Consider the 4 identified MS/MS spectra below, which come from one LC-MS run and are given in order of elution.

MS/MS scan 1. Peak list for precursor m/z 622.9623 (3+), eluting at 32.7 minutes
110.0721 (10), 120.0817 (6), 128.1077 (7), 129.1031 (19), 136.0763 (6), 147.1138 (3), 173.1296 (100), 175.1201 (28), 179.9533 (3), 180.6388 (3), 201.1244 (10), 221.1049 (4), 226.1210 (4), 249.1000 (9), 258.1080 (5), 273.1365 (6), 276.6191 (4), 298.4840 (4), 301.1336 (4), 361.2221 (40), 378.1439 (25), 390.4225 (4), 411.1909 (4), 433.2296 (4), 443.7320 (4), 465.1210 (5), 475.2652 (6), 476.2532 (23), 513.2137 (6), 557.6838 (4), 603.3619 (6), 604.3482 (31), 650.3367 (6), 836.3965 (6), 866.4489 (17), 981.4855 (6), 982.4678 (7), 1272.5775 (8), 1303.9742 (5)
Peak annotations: y1 +R = 175.1201; y3 +SV = 361.2221; y4 +N[+0.9840] = 476.2532; y5 +K = 604.3482; y7 +FD = 866.4489; y8 +D = 981.4855; y10 +YQ = 1272.5775; b2 +TV = 201.1244; a2 = 173.1296; QE internal = 258.1080; HY-28 internal = 273.1365; HY internal = 301.1336; imm. H = 110.0721; imm. F = 120.0817; imm. Y = 136.0763
Rank 1: TVQEHYQDFDKN[+0.9840]SVR (98%)

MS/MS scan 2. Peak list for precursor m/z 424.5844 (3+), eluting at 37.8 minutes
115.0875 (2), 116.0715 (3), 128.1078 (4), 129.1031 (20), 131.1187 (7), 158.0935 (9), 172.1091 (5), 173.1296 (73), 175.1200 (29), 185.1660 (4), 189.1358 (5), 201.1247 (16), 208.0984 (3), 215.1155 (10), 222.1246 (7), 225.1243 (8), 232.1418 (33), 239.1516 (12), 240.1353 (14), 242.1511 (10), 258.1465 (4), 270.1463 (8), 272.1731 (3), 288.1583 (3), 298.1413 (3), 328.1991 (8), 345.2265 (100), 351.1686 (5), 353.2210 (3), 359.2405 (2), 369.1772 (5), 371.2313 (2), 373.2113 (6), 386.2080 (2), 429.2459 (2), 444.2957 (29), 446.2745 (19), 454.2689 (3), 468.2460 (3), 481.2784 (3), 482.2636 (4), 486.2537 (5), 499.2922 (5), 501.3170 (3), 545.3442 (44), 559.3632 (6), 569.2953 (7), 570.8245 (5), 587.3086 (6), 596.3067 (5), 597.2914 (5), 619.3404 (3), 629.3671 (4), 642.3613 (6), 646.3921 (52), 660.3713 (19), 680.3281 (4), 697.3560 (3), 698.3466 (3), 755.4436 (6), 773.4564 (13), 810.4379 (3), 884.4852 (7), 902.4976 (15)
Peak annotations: y1 +R = 175.1200; y2 +G = 232.1418; y3 +I = 345.2265; y4 +V = 444.2957; y5 +T = 545.3442; y6 +D = 660.3713; y7 +L = 773.4564; y8 +E = 902.4976; b2 +IQ = 242.1511; b4 +KE = 499.2922; y1-17 = 158.0935; y2-17 = 215.1155; y3-17 = 328.1991; y6-18 = 642.3613; y7-18 = 755.4436; y8-18 = 884.4852; y10-18(2+) = 570.8245; b2-17 = 225.1243; b3-17 = 353.2210; b4-18 = 481.2784; b4-17 = 482.2636; b7-18 = 810.4379; TV-28 internal = 173.1296; TV internal = 201.1247; KE-18 internal = 240.1353; KE internal = 258.1465; KEL internal = 371.2313; QKE internal = 386.2080
Rank 1: IQKELDTVIGR (99%)

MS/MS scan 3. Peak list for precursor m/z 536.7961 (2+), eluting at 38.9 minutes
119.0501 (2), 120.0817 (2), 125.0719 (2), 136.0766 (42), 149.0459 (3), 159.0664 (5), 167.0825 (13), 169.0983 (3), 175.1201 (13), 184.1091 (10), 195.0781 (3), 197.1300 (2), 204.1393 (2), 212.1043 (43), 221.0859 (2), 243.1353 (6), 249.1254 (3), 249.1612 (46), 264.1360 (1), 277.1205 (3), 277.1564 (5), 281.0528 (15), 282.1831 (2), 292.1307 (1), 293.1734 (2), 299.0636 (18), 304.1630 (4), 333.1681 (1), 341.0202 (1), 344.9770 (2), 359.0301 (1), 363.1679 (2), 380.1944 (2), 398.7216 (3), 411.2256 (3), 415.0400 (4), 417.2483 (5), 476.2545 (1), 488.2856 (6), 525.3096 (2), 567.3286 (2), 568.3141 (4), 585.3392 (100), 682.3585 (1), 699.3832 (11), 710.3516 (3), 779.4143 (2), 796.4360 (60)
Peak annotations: y1 +R = 175.1201; y2 +Q[+0.9840] = 304.1630; y3 +L = 417.2483; y4 +A = 488.2856; y5 +P = 585.3392; y5(2+) = 293.1734; y6 +N = 699.3832; y7 +P = 796.4360; y7(2+) = 398.7216; b2 +YL = 277.1564; y5-17 = 568.3141; y6-17 = 682.3585; y7-17 = 779.4143; a2 = 249.1612; PA internal = 169.0983; PN-28 internal = 184.1091; PN internal = 212.1043; LQ[+0.9840] internal = 243.1353; PAL internal = 282.1831; PNPA internal = 380.1944; PALQ[+0.9840] internal = 411.2256; imm. Y = 136.0766
Rank 1: YLPNPALQ[+0.9840]R (99%)

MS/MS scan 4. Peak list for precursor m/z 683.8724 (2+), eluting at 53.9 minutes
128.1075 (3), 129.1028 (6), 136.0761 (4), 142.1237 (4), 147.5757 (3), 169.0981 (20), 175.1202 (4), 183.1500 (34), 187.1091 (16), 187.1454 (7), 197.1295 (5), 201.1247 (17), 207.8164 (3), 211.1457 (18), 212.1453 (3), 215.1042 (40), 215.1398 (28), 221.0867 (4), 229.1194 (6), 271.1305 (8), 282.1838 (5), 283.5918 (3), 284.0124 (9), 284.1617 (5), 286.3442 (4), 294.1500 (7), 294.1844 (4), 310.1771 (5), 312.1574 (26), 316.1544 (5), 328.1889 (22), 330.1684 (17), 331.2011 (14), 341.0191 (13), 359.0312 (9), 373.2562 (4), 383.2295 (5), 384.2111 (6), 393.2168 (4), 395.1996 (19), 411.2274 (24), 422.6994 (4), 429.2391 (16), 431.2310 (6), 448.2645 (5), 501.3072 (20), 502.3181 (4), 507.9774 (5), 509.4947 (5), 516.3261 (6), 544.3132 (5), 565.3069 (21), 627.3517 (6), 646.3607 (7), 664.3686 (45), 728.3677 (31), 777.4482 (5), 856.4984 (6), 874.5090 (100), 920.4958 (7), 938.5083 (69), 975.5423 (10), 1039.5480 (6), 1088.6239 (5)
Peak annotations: y2 +M[+15.9949]K = 294.1500; y3 +T = 395.1996; y5 +GL = 565.3069; y6 +Y = 728.3677; y8 +PI = 938.5083; y9 +T = 1039.5480; b2 +VD = 215.1042; b3 +L = 328.1889; b4 +T = 429.2391; y1-18 = 129.1028; y3-64 = 331.2011; y5-64 = 501.3072; y6-64 = 664.3686; y8-64 = 874.5090; y8-18 = 920.4958; b3-18 = 310.1771; b4-18 = 411.2274; a2 = 187.1091; DLT-18 internal = 312.1574; DLT internal = 330.1684; PIYG internal = 431.2310; PIYGL internal = 544.3132; imm. Y = 136.0761
Rank 1: VDLTPIYGLTM[+15.9949]K (99%)

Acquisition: The sample was sourced from Homo sapiens. Digest: trypsin. The experiment used HCD for fragmentation.